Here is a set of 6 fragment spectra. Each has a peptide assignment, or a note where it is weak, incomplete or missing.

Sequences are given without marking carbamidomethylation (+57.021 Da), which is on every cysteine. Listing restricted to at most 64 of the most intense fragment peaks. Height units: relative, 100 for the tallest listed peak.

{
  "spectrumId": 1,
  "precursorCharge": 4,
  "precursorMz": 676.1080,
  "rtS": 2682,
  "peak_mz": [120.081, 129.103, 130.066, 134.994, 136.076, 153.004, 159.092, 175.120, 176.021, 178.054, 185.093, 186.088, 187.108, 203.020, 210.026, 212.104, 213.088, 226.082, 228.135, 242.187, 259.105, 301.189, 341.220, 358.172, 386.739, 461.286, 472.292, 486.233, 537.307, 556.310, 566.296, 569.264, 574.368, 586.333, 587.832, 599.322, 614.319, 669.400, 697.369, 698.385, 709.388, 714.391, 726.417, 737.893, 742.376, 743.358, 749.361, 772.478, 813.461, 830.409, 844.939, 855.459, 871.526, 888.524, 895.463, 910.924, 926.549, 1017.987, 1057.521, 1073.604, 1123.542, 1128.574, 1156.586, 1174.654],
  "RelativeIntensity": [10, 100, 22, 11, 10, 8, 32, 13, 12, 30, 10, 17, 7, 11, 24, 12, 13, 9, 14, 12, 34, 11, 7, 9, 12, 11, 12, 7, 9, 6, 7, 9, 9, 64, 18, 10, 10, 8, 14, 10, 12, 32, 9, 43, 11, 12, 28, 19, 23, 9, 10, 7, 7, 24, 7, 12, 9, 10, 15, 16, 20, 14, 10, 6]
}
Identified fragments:
ion	m/z
imm(W)	159.092
y1	175.120
b2	186.088
y4	461.286
internal EIGW	486.233
y11(2+)	537.307
b5	556.310
y5	574.368
y12(2+)	587.832
b11(2+)	614.319
b6	669.400
y14(2+)	709.388
b7	726.417
y15(2+)	737.893
y17(2+)	844.939
y9	888.524
y18(2+)	895.463
y11	1073.604
b10	1128.574
y12	1174.654
Assignment: GQIKEIGWTDVGGWTGQGGSILGTKR
Estimated confidence: confident, 99%

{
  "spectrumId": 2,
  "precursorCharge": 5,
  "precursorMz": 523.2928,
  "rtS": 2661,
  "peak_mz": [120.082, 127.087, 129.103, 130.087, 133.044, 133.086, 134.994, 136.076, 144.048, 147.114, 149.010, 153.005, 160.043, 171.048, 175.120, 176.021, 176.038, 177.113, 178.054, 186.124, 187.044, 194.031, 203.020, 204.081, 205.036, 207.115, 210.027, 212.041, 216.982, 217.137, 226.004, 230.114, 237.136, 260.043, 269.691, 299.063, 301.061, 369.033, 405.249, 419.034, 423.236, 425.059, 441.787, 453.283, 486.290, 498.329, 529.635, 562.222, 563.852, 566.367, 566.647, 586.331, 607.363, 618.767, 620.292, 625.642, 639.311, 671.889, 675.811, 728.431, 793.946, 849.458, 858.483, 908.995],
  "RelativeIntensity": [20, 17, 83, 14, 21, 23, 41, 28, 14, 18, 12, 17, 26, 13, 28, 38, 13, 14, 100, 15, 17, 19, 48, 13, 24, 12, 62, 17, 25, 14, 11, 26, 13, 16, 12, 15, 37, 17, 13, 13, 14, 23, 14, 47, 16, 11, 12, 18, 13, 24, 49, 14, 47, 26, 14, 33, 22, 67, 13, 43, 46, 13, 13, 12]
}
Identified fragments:
ion	m/z
imm(C(cam))	133.044
y1	175.120
y4(3+)	177.113
y10(3+)	405.249
y7(2+)	441.787
b5	453.283
y8(2+)	498.329
y13(3+)	529.635
y9(2+)	563.852
b6	566.367
y10(2+)	607.363
y11(2+)	671.889
y12(2+)	728.431
y13(2+)	793.946
y14-NH3(2+)	849.458
Assignment: AGKPVICATQMLESMIKKPRPTR
Estimated confidence: confident, 99%

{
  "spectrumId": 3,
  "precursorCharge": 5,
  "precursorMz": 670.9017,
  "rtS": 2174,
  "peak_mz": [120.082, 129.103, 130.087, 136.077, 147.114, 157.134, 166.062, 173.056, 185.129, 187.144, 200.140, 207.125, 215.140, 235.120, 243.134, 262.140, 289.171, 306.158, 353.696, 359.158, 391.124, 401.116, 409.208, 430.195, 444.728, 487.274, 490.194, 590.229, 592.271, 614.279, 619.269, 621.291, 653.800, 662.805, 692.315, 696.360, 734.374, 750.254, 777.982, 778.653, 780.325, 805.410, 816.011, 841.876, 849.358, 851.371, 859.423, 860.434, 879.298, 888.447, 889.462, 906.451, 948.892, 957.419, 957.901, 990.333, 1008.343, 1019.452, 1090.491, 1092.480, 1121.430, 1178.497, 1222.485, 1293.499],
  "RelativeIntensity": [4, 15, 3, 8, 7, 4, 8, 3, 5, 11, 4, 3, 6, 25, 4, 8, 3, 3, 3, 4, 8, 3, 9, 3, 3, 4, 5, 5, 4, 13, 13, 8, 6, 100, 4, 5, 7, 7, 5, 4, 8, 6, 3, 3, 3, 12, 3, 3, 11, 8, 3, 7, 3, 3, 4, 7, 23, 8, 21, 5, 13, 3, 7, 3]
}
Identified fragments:
ion	m/z
imm(F)	120.082
y1-H2O	129.103
y1-NH3	130.087
imm(Y)	136.077
y1	147.114
a2	157.134
b2	185.129
internal TL-CO	187.144
internal AK	200.140
internal PH-CO	207.125
internal TL	215.140
internal PH	235.120
internal LE	243.134
y2	262.140
internal PHA	306.158
internal KDD	359.158
y3	409.208
internal AKDD	430.195
b8-H2O(2+)	444.728
y10(2+)	614.279
y11-H2O(2+)	653.800
y11(2+)	662.805
y6	696.360
b6	734.374
y19(3+)	777.982
b7	805.410
y14(2+)	841.876
y21(3+)	849.358
y7	859.423
y7 13C	860.434
b8-H2O	888.447
b8	906.451
y16-NH3(2+)	948.892
y16(2+)	957.419
y8	1019.452
y9	1090.491
Assignment: LAKEYEATLEECCAKDDPHACYSTVFDK
Estimated confidence: confident, 99%

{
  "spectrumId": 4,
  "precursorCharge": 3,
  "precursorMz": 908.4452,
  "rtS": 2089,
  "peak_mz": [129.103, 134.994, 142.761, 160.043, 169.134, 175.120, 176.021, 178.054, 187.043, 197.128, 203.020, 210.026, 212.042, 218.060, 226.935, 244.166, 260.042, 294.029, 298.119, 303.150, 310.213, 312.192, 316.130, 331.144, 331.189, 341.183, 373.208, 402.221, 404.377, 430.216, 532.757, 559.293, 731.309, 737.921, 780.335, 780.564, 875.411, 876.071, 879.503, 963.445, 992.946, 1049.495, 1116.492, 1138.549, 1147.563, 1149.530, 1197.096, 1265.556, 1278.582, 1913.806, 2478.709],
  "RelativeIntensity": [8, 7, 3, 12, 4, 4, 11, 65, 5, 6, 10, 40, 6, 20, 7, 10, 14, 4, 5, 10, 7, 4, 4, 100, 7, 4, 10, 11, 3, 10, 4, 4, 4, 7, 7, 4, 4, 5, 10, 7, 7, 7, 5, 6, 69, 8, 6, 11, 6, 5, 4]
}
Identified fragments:
ion	m/z
y1-H2O	129.103
internal VP-CO	169.134
internal VP	197.128
b2	218.060
a3	303.150
internal LVP	310.213
b3	331.144
y3	373.208
a4	402.221
b4	430.216
y8	963.445
y17(2+)	992.946
y18(2+)	1049.495
y20-H2O(2+)	1138.549
y20(2+)	1147.563
y10	1149.530
y21(2+)	1197.096
y11	1278.582
Assignment: CGLVPVLAENYKTEGESCKNTPEK
Estimated confidence: fairly confident, 90%

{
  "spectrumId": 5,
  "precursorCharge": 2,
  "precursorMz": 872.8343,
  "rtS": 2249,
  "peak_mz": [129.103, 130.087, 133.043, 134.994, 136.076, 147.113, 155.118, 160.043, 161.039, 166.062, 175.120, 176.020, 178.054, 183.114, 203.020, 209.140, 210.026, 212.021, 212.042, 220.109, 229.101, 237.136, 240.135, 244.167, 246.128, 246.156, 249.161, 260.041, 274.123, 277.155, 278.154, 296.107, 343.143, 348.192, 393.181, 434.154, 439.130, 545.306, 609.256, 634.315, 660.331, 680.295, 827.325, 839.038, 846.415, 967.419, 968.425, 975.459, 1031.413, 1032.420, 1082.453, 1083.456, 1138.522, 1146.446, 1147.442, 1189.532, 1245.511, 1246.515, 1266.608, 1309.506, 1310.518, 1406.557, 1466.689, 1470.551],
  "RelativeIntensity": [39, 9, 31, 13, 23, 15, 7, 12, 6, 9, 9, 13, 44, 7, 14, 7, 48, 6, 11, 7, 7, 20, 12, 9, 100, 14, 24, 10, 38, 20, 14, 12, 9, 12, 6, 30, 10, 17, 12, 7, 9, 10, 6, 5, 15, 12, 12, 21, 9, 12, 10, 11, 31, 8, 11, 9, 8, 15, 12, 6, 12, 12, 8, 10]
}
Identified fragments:
ion	m/z
y1-H2O	129.103
y1-NH3	130.087
a1	133.043
imm(Y)	136.076
y1	147.113
a2	246.128
b2	274.123
y2	278.154
y3	393.181
b3	434.154
internal CYD	439.130
Assignment: CLCYDGFM(ox)ASMDMK
Estimated confidence: tentative, 60%
Competing matches: CLCYDGFMASM(ox)DMK (doubtful, 30%)
Too few site-determining ions to place the modification firmly.

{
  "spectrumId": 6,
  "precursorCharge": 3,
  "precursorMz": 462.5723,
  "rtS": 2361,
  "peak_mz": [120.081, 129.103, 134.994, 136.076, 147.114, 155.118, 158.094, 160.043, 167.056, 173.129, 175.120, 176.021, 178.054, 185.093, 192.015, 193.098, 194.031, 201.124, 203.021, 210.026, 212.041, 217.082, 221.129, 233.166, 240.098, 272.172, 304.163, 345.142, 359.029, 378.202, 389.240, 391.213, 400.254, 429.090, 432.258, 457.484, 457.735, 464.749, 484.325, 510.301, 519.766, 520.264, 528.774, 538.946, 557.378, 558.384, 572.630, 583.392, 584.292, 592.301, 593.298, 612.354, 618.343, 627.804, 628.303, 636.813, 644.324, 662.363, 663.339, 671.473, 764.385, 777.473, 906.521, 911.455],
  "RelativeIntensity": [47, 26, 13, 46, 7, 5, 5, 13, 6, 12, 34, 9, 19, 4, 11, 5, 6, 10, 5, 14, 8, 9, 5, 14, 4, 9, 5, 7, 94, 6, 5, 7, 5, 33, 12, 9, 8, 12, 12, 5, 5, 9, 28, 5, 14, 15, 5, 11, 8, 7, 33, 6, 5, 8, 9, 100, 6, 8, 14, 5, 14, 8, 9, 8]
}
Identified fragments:
ion	m/z
imm(F)	120.081
y1-NH3	158.094
a2	173.129
y1	175.120
b2	201.124
internal SE	217.082
internal SEQ	345.142
y6(2+)	391.213
y7(2+)	464.749
y8-H2O(2+)	519.766
y8-NH3(2+)	520.264
y8(2+)	528.774
y9-H2O(2+)	584.292
y4-NH3	592.301
y9(2+)	593.298
y10-H2O(2+)	627.804
y10-NH3(2+)	628.303
y10(2+)	636.813
y5-NH3	663.339
y6-NH3	764.385
y7-NH3	911.455
Assignment: ISEQFTAMFRR
Estimated confidence: confident, 98%

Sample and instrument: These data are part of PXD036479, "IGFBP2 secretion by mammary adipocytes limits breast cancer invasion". The specimen is from Homo sapiens. The sample: material: conditioned medium; extract: GFP-trap immunoprecipitation after DTBP cross-linking. Cleaved with trypsin. Mass spectrometer: Q Exactive HF. Fragmentation method: HCD.